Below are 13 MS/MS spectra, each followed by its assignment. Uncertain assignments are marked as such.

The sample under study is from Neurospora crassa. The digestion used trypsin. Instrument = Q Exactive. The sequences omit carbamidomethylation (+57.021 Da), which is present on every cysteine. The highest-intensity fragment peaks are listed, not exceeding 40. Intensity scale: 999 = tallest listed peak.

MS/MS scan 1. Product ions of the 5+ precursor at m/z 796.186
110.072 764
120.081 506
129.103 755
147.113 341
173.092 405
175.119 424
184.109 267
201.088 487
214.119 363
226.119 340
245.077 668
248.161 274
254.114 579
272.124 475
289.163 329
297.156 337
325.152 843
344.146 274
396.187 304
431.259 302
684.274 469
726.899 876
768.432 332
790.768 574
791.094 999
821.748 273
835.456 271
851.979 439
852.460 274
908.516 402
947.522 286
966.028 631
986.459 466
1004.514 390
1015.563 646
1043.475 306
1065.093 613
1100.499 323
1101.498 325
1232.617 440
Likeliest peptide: EAAAAAAAEKGEEDEAPESEDVHFEPVIHLTEKVETK, probability 60%; else other, probability 40%
Matched peaks:
| m/z | ion |
|---|---|
| 147.11 | y1 |
| 248.16 | y2 |
| 947.52 | y8 |
| 835.46 | y14++ |
| 821.75 | y21+++ |
| 201.09 | b2 |
| 272.12 | b3 |
| 129.10 | y1-H2O |
| 254.11 | b3-H2O |
| 325.15 | b4-H2O |
| 396.19 | b5-H2O |
| 173.09 | a2 |
| 214.12 | int AAA |
| 344.15 | int EDV |
| 110.07 | imm(H) |
| 120.08 | imm(F) |

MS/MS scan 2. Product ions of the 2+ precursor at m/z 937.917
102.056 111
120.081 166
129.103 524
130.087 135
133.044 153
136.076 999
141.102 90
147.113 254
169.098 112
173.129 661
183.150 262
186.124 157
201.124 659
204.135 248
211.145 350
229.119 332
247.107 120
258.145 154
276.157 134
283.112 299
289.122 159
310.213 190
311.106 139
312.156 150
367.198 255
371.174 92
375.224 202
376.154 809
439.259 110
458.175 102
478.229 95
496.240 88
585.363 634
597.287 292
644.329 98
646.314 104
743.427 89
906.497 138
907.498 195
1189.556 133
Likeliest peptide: DIM[Oxidation]YFTDDDGTPLVEK, probability 99%
PTMs: oxidation on M3
Protein's organism: Neurospora crassa
Residues the ladder does not order: D1-I2, Y4-F5, T6-D9, G10-T11, P12-L13
Matched peaks:
| m/z | ion |
|---|---|
| 147.11 | y1 |
| 276.16 | y2 |
| 375.22 | y3 |
| 585.36 | y5 |
| 743.43 | y7 |
| 1189.56 | y11 |
| 229.12 | b2 |
| 376.15 | b3 |
| 129.10 | y1-H2O |
| 130.09 | y1-NH3 |
| 258.15 | y2-H2O |
| 312.16 | b3-CH4SO |
| 201.12 | a2 |
| 183.15 | int PL-CO |
| 211.15 | int PL |
| 283.11 | int M[Oxidation]Y-CO |
| 310.21 | int PLV |
| 311.11 | int M[Oxidation]Y |
| 439.26 | int PLVE |
| 458.18 | int M[Oxidation]YF |
| 102.06 | imm(E) |
| 120.08 | imm(F) |
| 136.08 | imm(Y) |

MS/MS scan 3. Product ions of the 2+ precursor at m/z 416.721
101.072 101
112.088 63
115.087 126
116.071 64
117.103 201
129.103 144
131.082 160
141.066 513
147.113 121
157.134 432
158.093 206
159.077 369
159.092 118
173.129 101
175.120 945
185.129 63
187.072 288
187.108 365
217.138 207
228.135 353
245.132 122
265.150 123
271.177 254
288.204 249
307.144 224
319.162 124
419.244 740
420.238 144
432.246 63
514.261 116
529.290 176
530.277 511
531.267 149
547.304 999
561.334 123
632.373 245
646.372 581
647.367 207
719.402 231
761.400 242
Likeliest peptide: ADVQMLR, probability 99%
PTMs: none
Protein's organism: Neurospora crassa
Residues the ladder does not order: none
Matched peaks:
| m/z | ion |
|---|---|
| 175.12 | y1 |
| 288.20 | y2 |
| 419.24 | y3 |
| 547.30 | y4 |
| 646.37 | y5 |
| 761.40 | y6 |
| 187.07 | b2 |
| 158.09 | y1-NH3 |
| 271.18 | y2-NH3 |
| 529.29 | y4-H2O |
| 530.28 | y4-NH3 |
| 159.08 | a2 |
| 217.14 | int ML-CO |
| 228.14 | int VQ |
| 245.13 | int ML |
| 101.07 | imm(Q) |
| 112.09 | imm(R-NH3) |

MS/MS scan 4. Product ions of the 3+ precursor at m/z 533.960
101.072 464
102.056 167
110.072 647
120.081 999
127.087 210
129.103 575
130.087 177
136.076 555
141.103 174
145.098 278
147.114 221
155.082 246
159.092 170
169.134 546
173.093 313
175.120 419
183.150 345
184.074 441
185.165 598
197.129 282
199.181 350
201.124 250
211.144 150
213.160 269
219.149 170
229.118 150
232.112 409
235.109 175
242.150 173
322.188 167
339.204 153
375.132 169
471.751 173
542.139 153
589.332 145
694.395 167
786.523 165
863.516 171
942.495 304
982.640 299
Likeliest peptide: KGAWLALVEAVEEGK, probability 60%; else other, probability 40%
Matched peaks:
| m/z | ion |
|---|---|
| 147.11 | y1 |
| 129.10 | y1-H2O |
| 130.09 | y1-NH3 |
| 120.08 | b3-H2O++ |
| 102.06 | imm(E) |
| 159.09 | imm(W) |

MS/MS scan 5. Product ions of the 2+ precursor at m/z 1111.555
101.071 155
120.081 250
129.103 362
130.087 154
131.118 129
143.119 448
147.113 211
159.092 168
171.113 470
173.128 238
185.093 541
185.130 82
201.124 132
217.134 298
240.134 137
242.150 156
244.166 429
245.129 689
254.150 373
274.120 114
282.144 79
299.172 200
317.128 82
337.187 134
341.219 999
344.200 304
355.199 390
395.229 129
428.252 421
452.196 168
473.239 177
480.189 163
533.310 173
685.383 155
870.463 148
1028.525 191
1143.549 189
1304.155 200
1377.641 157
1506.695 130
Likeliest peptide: GITTPFVESFDSAGQASVSPPK, probability 99%
PTMs: none
Protein's organism: Neurospora crassa
Residues the ladder does not order: G1-I2, T3-V7, S9-F10, S12-A13, G14-Q15, A16-V18
Matched peaks:
| m/z | ion |
|---|---|
| 147.11 | y1 |
| 244.17 | y2 |
| 341.22 | y3 |
| 428.25 | y4 |
| 685.38 | y7 |
| 870.46 | y9 |
| 1028.53 | y11 |
| 1143.55 | y12 |
| 1377.64 | y14 |
| 1506.70 | y15 |
| 171.11 | b2 |
| 129.10 | y1-H2O |
| 130.09 | y1-NH3 |
| 254.15 | b3-H2O |
| 355.20 | b4-H2O |
| 143.12 | a2 |
| 185.09 | int SP |
| 217.13 | int PF-CO |
| 245.13 | int PF |
| 282.14 | int SPP |
| 473.24 | int PFVE |
| 101.07 | imm(Q) |
| 120.08 | imm(F) |

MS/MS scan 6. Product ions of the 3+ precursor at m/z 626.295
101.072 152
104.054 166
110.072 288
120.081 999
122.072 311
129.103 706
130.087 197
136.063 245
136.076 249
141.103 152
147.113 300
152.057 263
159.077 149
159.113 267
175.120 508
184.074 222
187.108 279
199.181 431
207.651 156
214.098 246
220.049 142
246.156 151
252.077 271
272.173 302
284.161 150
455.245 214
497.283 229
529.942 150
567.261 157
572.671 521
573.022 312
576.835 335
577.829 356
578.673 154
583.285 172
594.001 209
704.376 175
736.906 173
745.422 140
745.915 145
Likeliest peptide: TGS[Phospho]PTKGLGGFVQSAMMK, probability 45%; else TGSPT[Phospho]KGLGGFVQSAMMK, probability 10%; else other, probability 45%
Localization is not certain.
Matched peaks, assuming the first:
| m/z | ion |
|---|---|
| 147.11 | y1 |
| 567.26 | y5 |
| 159.08 | b2 |
| 129.10 | y1-H2O |
| 130.09 | y1-NH3 |
| 101.07 | imm(Q) |
| 104.05 | imm(M) |
| 120.08 | imm(F) |

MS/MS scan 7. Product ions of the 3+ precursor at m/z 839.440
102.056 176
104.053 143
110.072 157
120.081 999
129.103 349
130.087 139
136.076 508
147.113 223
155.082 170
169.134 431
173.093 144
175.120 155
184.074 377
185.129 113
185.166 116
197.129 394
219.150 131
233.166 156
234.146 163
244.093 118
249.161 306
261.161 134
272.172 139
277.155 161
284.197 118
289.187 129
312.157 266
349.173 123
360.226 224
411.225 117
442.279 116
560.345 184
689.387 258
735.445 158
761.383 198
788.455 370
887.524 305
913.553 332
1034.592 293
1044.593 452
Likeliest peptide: VPVDLKDEDGETALFVVETVAAAK, probability 90%
PTMs: none
Protein's organism: Neurospora crassa
Residues the ladder does not order: V1-P2, V3-D4, L5-L14, T19-V20
Matched peaks:
| m/z | ion |
|---|---|
| 147.11 | y1 |
| 289.19 | y3 |
| 360.23 | y4 |
| 560.35 | y6 |
| 689.39 | y7 |
| 788.46 | y8 |
| 887.52 | y9 |
| 1034.59 | y10 |
| 197.13 | b2 |
| 411.23 | b4 |
| 129.10 | y1-H2O |
| 130.09 | y1-NH3 |
| 169.13 | a2 |
| 155.08 | int TA-H2O |
| 173.09 | int TA |
| 185.13 | int AL |
| 233.17 | int LF-CO |
| 261.16 | int LF |
| 312.16 | int PVD |
| 102.06 | imm(E) |
| 120.08 | imm(F) |

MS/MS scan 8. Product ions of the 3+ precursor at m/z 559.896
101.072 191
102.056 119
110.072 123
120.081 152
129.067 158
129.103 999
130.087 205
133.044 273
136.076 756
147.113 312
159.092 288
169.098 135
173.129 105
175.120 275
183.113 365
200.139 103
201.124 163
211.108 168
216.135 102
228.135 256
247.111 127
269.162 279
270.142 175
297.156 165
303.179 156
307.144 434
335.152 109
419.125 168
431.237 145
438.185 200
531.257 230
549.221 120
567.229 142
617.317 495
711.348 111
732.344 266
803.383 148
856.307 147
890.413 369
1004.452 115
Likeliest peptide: KWSEYQCEEMCK, probability 99%
PTMs: only the fixed ones
Protein's organism: Neurospora crassa
Residues the ladder does not order: K1-E4, Y5-Q6, C7-E8
Matched peaks:
| m/z | ion |
|---|---|
| 147.11 | y1 |
| 307.14 | y2 |
| 438.19 | y3 |
| 567.23 | y4 |
| 856.31 | y6 |
| 531.26 | b4 |
| 129.10 | y1-H2O |
| 130.09 | y1-NH3 |
| 549.22 | y4-H2O |
| 419.13 | int CEE |
| 101.07 | imm(Q) |
| 102.06 | imm(E) |
| 133.04 | imm(C(cam)) |
| 136.08 | imm(Y) |
| 159.09 | imm(W) |

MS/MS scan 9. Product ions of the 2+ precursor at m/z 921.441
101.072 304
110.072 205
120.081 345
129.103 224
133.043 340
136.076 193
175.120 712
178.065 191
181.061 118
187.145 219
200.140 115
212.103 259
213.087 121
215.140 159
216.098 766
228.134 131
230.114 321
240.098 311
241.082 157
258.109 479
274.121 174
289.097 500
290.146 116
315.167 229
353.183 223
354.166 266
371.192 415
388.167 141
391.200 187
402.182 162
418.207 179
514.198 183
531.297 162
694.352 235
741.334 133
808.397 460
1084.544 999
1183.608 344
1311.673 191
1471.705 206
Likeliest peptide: QELCQVYLNYLQDR, probability 99%
PTMs: only the fixed ones
Protein's organism: Neurospora crassa
Residues the ladder does not order: Q1-E2, Y7-L8
Matched peaks:
| m/z | ion |
|---|---|
| 175.12 | y1 |
| 290.15 | y2 |
| 418.21 | y3 |
| 531.30 | y4 |
| 694.35 | y5 |
| 808.40 | y6 |
| 1084.54 | y8 |
| 1183.61 | y9 |
| 1311.67 | y10 |
| 1471.71 | y11 |
| 258.11 | b2 |
| 371.19 | b3 |
| 240.10 | b2-H2O |
| 241.08 | b2-NH3 |
| 353.18 | b3-H2O |
| 354.17 | b3-NH3 |
| 514.20 | b4-NH3 |
| 741.33 | b6-NH3 |
| 101.07 | a1 |
| 230.11 | a2 |
| 200.14 | int QV-CO |
| 228.13 | int QV |
| 274.12 | int LC |
| 289.10 | int CQ |
| 388.17 | int CQV |
| 391.20 | int QVY |
| 402.18 | int LCQ |
| 133.04 | imm(C(cam)) |
| 136.08 | imm(Y) |

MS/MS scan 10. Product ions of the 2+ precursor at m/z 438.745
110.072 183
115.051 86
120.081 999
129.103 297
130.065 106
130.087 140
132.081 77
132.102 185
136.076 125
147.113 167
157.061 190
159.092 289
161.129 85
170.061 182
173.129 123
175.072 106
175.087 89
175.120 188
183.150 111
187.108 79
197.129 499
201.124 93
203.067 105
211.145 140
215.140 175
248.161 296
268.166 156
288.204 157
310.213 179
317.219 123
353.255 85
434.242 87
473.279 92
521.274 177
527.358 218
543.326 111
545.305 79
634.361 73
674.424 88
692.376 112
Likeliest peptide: SDFPLGIK, probability 98%
PTMs: none
Protein's organism: Neurospora crassa
Residues the ladder does not order: S1-D2, P4-L5, G6-I7
Matched peaks:
| m/z | ion |
|---|---|
| 147.11 | y1 |
| 317.22 | y3 |
| 527.36 | y5 |
| 674.42 | y6 |
| 203.07 | b2 |
| 129.10 | y1-H2O |
| 130.09 | y1-NH3 |
| 175.07 | a2 |
| 268.17 | int PLG |
| 120.08 | imm(F) |

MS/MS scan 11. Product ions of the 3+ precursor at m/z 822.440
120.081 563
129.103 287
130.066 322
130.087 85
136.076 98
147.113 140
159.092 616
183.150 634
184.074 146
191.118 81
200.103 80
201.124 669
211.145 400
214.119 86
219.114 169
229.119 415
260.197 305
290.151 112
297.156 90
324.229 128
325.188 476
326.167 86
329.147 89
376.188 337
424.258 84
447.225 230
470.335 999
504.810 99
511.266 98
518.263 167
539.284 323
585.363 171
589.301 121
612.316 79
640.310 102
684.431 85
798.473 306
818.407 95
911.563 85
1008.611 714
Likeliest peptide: DIFAAAQTPINWEPINVDPILK, probability 99%
PTMs: none
Protein's organism: Neurospora crassa
Residues the ladder does not order: D1-I2, Q7-T8, P9-E13, P19-I20
Matched peaks:
| m/z | ion |
|---|---|
| 147.11 | y1 |
| 260.20 | y2 |
| 470.34 | y4 |
| 585.36 | y5 |
| 684.43 | y6 |
| 798.47 | y7 |
| 911.56 | y8 |
| 1008.61 | y9 |
| 504.81 | y9++ |
| 229.12 | b2 |
| 376.19 | b3 |
| 447.23 | b4 |
| 518.26 | b5 |
| 589.30 | b6 |
| 818.41 | b8 |
| 129.10 | y1-H2O |
| 130.09 | y1-NH3 |
| 201.12 | a2 |
| 183.15 | int PI-CO |
| 191.12 | int FA-CO |
| 200.10 | int AQ |
| 211.15 | int PI |
| 214.12 | int NV |
| 219.11 | int FA |
| 290.15 | int FAA |
| 324.23 | int PIL |
| 325.19 | int PIN |
| 329.15 | int NVD |
| 424.26 | int PINV |
| 511.27 | int PINW |
| 539.28 | int PINVD |
| 640.31 | int PINWE |
| 120.08 | imm(F) |
| 159.09 | imm(W) |

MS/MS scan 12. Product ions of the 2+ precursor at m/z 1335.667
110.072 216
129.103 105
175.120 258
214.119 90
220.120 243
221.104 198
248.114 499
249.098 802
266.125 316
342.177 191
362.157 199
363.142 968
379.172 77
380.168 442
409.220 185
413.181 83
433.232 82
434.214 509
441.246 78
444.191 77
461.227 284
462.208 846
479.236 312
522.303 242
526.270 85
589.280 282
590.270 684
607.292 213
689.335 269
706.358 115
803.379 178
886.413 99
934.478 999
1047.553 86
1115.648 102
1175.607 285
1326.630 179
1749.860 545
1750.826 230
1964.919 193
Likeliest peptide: QHNVQVNTPFSNEGALPWELYAR, probability 90%
PTMs: none
Protein's organism: Neurospora crassa
Residues the ladder does not order: Q1-H2, N7-T8, P9-E13, G14-A15, P17-E19, Y21-A22
Matched peaks:
| m/z | ion |
|---|---|
| 175.12 | y1 |
| 409.22 | y3 |
| 522.30 | y4 |
| 934.48 | y7 |
| 1047.55 | y8 |
| 1175.61 | y10 |
| 1749.86 | y15 |
| 266.13 | b2 |
| 380.17 | b3 |
| 479.24 | b4 |
| 607.29 | b5 |
| 706.36 | b6 |
| 248.11 | b2-H2O |
| 249.10 | b2-NH3 |
| 362.16 | b3-H2O |
| 363.14 | b3-NH3 |
| 461.23 | b4-H2O |
| 462.21 | b4-NH3 |
| 589.28 | b5-H2O |
| 590.27 | b5-NH3 |
| 689.34 | b6-NH3 |
| 803.38 | b7-NH3 |
| 214.12 | int NV |
| 342.18 | int NVQ |
| 413.18 | int PWE |
| 441.25 | int NVQV |
| 526.27 | int LPWE |
| 110.07 | imm(H) |

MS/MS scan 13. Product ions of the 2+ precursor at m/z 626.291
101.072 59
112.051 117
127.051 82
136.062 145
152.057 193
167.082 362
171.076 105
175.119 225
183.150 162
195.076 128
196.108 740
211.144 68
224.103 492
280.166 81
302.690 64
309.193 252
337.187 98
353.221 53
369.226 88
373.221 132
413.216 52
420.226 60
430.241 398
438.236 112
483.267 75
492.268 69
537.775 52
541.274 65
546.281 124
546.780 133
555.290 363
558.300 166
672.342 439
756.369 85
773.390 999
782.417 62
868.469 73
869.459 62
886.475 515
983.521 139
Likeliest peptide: TS[Phospho]PLTNQGPTR, probability 85%; else T[Phospho]SPLTNQGPTR, probability 10%
Localization is not certain.
PTMs: phosphorylation on S2
Protein's organism: Neurospora crassa
Residues the ladder does not order: T1-S2, P9-T10
Matched peaks, assuming the first:
| m/z | ion |
|---|---|
| 175.12 | y1 |
| 373.22 | y3 |
| 430.24 | y4 |
| 558.30 | y5 |
| 672.34 | y6 |
| 773.39 | y7 |
| 886.48 | y8 |
| 983.52 | y9 |
| 492.27 | y9++ |
| 413.22 | y4-NH3 |
| 541.27 | y5-NH3 |
| 756.37 | y7-NH3 |
| 868.47 | y8-H2O |
| 483.27 | y9-H2O++ |
| 171.08 | b2-H3PO4 |
| 183.15 | int PL-CO |
| 211.14 | int PL |
| 101.07 | imm(Q) |